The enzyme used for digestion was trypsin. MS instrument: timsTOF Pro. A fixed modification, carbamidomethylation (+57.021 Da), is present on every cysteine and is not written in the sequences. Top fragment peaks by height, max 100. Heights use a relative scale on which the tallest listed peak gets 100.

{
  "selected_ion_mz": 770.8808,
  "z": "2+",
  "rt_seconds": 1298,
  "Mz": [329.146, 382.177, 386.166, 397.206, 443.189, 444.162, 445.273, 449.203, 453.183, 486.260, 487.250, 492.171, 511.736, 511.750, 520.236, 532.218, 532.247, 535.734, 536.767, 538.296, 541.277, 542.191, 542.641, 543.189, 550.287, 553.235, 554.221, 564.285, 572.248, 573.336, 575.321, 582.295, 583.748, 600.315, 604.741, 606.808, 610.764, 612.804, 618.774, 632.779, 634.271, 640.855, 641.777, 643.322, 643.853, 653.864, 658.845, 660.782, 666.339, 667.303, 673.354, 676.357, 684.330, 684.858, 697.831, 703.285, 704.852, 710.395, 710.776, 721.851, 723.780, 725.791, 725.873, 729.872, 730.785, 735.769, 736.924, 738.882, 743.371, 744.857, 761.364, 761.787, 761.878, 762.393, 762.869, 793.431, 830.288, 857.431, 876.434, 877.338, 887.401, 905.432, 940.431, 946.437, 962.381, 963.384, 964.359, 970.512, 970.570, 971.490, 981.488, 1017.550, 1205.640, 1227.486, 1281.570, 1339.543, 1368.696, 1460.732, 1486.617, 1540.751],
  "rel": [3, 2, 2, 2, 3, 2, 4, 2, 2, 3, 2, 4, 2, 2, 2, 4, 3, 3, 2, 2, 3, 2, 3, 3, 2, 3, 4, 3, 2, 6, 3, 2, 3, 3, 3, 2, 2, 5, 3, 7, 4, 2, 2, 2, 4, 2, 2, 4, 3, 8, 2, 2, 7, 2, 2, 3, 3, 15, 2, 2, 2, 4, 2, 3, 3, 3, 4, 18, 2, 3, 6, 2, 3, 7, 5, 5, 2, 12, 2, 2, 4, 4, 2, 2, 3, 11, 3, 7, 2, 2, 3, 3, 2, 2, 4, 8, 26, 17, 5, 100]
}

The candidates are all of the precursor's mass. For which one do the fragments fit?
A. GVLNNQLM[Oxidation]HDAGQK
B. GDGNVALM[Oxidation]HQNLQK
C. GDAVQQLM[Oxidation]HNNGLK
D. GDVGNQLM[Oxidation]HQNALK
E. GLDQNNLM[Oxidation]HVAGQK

GDVGNQLM[Oxidation]HQNALK, choice D.

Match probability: 99%
Peaks accounted for: 329.146 b4+ | 386.166 int(DVGN) | 443.189 b5+ | 445.273 y4+ | 541.277 y9-NH3++ | 553.235 b6-H2O+ | 554.221 b6-NH3+ | 573.336 y5+ | 606.808 y10++ | 632.779 b12-NH3++ | 667.303 b7-NH3+ | 684.330 b7+ | 684.858 y12++ | 697.831 b13++ | 710.395 y6+ | 738.882 precursor-CH4SO++ | 761.878 precursor-H2O++ | 793.431 y7-CH4SO+ | 857.431 y7+ | 970.512 y8+ | 1205.640 y11-CH4SO+ | 1281.570 b12+ | 1368.696 y12+ | 1540.751 precursor+